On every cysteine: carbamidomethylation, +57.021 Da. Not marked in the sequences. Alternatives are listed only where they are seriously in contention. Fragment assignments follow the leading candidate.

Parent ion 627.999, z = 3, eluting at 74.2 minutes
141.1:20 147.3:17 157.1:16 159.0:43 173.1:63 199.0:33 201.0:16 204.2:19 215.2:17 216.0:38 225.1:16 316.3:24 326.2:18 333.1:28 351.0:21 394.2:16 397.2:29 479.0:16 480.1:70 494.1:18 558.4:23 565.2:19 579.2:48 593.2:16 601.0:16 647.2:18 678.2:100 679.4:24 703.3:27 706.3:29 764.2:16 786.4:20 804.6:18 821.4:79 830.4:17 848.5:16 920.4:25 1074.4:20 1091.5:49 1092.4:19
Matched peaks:
333.1 y_3 +GTR
480.1 y_4 +F
579.2 y_5 +V
678.2 y_6 +V
848.5 y_8 +GI
397.2 b_3 +(carb)-SEH
199.0 b_3^2
494.1 b_4 +P
593.2 b_5 +V
706.3 b_6 +I
821.4 b_7 +D
920.4 b_8 +V
1091.5 b_10 +NG
157.1 y_1-H2O
1074.4 b_10-NH3
679.4 y_6 isotope
1092.4 b_10 isotope
Rank 1: (carb)-SEHPVIDVNGIVVFGTR
Match confidence: 75%
Measured neutral mass: 1880.975 Da

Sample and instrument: The proteins underwent trypsin digestion. Fragmentation type: HCD. Fragment masses are of low resolution, good to about 0.5 m/z.